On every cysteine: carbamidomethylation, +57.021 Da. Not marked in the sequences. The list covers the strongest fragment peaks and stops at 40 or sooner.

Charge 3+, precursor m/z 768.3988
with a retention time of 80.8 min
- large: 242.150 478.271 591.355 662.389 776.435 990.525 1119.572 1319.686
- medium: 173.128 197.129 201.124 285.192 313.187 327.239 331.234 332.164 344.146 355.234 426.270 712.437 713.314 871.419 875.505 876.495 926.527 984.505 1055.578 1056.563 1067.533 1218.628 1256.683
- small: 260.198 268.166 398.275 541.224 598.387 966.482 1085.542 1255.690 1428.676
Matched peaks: y2 (260.198), y3 (331.234), y4 (478.271), y5 (591.355), y6 (662.389), y7 (776.435), y8 (875.505), y9 (990.525), y10 (1119.572), y11 (1218.628), y12 (1319.686), b3 (242.150), b4 (355.234), b5 (426.270), b10 (871.419), b11 (984.505), b12 (1085.542), b15 (1428.676), y7-64 (712.437), y9-64 (926.527), y10-64 (1055.578), y12-64 (1255.690), b11-18 (966.482), b12-18 (1067.533), a4 (327.239), a5 (398.275), int. TV-28 (173.128), int. TV (201.124), int. AIM(ox) (332.164), int. VED (344.146), y12-64 M+1 (1256.683)
Top hit: GALIATGDN(deam)GITVEDVNAIM(ox)AIK - 90%
PTMs: deamidation on N9 and oxidation on M20; Elemental formula: C98H167N25O36S; Share of listed intensity explained: 87%; Cleavages seen: 15 of 22; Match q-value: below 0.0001; From protein: Glutamate dehydrogenase (SMACR_07546, A0A8S9A0U9); Organism: Sordaria macrospora; Order not shown by the fragments: G1-L3, T6-G10, I22-K23

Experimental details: The specimen is from Sordaria macrospora. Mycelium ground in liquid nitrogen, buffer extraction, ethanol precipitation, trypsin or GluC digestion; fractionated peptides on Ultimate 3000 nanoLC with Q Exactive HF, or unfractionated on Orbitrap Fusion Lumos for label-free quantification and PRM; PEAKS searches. The sample: strain: R19027 (wild type); genotype: wild type; genome: PRJNA391581; material: mycelium; time: 7 days; medium: BMM liquid medium; method: trypsin digestion, pH 8. enzyme=trypsin.